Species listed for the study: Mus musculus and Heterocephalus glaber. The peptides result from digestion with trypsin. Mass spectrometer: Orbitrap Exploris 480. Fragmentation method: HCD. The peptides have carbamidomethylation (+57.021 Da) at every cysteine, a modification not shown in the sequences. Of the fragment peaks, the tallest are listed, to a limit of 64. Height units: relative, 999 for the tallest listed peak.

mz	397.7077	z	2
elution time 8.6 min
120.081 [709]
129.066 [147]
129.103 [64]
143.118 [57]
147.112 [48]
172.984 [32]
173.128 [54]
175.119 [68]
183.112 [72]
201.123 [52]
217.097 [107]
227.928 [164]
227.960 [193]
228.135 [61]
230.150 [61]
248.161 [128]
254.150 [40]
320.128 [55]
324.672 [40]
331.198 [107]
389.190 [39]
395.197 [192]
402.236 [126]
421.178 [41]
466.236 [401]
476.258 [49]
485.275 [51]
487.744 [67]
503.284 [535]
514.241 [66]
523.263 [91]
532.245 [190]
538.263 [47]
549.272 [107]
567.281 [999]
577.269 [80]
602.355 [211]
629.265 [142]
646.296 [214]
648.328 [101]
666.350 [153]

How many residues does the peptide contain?
Residue count: 8.

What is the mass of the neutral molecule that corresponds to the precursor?
The value is 793.401 Da, the product of (m/z − 1.00728) and 2.

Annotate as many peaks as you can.
147.112 [y1], 248.161 [y2], 395.197 [y3], 466.236 [y4], 567.281 [y5], 666.350 [y6], 129.066 [b2], 228.135 [b3], 129.103 [y1-H2O], 230.150 [y2-H2O], 331.198 [y3-CH4SO], 402.236 [y4-CH4SO], 503.284 [y5-CH4SO], 549.272 [y5-H2O], 602.355 [y6-CH4SO], 324.672 [y6-H2O++], 173.128 [internal VT-CO], 183.112 [internal VT-H2O], 201.123 [internal VT], 320.128 [internal TAM[+15.9949]], 421.178 [internal TAM[+15.9949]T]

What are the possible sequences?
GAVTAM[+15.9949]TK 99%

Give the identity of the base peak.
What appears at m/z 567.281 is y5, namely the last 5 residues (TAMTK), charge 1+.